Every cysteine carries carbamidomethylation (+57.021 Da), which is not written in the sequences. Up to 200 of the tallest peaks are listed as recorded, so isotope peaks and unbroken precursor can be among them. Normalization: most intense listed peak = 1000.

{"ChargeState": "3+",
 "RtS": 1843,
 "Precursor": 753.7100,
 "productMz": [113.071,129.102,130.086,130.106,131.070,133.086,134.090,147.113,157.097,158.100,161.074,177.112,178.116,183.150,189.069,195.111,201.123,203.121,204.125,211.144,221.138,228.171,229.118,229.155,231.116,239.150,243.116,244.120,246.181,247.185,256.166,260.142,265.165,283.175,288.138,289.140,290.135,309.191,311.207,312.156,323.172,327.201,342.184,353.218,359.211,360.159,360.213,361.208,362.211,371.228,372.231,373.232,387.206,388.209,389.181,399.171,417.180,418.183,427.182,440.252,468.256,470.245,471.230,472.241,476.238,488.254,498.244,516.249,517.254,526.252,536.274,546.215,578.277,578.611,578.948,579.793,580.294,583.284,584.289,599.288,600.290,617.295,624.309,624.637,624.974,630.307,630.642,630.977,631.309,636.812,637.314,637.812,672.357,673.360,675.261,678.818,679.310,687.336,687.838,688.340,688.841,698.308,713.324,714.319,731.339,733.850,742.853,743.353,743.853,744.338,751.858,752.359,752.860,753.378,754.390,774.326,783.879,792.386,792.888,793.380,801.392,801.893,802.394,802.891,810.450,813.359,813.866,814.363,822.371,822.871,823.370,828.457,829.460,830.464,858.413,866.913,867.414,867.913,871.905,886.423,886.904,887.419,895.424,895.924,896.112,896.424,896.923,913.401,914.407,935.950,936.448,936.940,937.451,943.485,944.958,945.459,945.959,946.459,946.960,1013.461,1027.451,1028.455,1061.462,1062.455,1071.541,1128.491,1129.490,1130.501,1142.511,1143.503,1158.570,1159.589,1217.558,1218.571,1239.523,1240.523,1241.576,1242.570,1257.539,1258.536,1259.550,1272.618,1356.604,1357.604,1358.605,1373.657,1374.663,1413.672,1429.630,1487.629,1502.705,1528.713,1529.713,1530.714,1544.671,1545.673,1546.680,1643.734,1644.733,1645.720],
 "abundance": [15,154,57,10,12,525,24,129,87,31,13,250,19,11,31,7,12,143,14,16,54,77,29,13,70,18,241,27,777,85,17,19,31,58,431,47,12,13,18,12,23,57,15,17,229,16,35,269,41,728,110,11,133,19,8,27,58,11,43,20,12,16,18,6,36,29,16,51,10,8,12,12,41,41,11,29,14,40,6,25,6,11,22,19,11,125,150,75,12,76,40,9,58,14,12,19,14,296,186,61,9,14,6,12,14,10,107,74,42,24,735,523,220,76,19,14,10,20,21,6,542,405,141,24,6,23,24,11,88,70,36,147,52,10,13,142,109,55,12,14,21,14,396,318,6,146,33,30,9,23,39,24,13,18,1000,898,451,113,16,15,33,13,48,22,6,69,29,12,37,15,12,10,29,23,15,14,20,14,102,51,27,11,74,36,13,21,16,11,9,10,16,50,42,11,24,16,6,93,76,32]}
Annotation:
y1-18 129.10
y1-17 130.09
y1-18 iso1 130.11
y1 147.11
internal VG 157.10
internal GM-28 161.07
internal GM 189.07
internal VE-28 201.12
internal MV-28 203.12
internal MV-28 iso1 204.13
y2-18 228.17
internal VE 229.12
y2-17 229.16
internal MV 231.12
y2 246.18
y2 iso1 247.19
internal VGM 288.14
internal VGM iso1 289.14
internal PVD 312.16
internal MVE 360.16
y3 361.21
y3 iso1 362.21
internal VGMV 387.21
internal VGMV iso1 388.21
internal GMVE 417.18
internal GMVE iso1 418.18
internal PVDD 427.18
internal DRPV 468.26
y8(2+) 472.24
y4 476.24
internal PVDDV 526.25
y9(2+) 536.27
y10(2+) 579.79
y10(2+) iso1 580.29
y17(3+) 630.31
y17(3+) iso1 630.64
y17(3+) iso2 630.98
y17(3+) iso3 631.31
y11(2+) 636.81
y11(2+) iso1 637.31
y11(2+) iso2 637.81
y6 672.36
y6 iso1 673.36
y12-17(2+) 678.82
y12(2+) 687.34
y12(2+) iso1 687.84
y12(2+) iso2 688.34
y12(2+) iso3 688.84
y13-18(2+) 742.85
y13-18(2+) iso1 743.35
y13-18(2+) iso2 743.85
y13(2+) 751.86
y13(2+) iso1 752.36
y13(2+) iso2 752.86
prec(3+) 753.38
y14-18(2+) 792.39
y14-18(2+) iso1 792.89
y14(2+) 801.39
y14(2+) iso1 801.89
y14(2+) iso2 802.39
y14(2+) iso3 802.89
y7-18 810.45
y7 828.46
y7 iso1 829.46
y7 iso2 830.46
y15(2+) 866.91
y15(2+) iso1 867.41
y15(2+) iso2 867.91
y16-18(2+) 886.42
y16-17(2+) 886.90
y16(2+) 895.42
y16(2+) iso1 895.92
y16(2+) iso2 896.42
y16(2+) iso3 896.92
y17-18(2+) 935.95
y17-17(2+) 936.45
y8 943.49
y17(2+) 944.96
y17(2+) iso1 945.46
y17(2+) iso2 945.96
y17(2+) iso3 946.46
y9 1071.54
y10 1158.57
y11 1272.62
y12 1373.66
y12 iso1 1374.66
y13 1502.71
Best candidate: VNRVGMVETNSQDRPVDDVK with an M+1 precursor (confidence 75%); or VN[+0.9840]RVGMVETNSQDRPVDDVK (confidence 10%); or something unlisted (confidence 15%)
The extra dalton could be deamidation or an isotope peak.
Protein: Peptidyl-prolyl cis-trans isomerase-like 1 (PPIL1, Q9Y3C6)
Residues: 139-158
Species: Homo sapiens
Neutral mass: 2258.108 Da (M+1 peak)

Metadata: Derived from Homo sapiens. Fragmentation mode: HCD.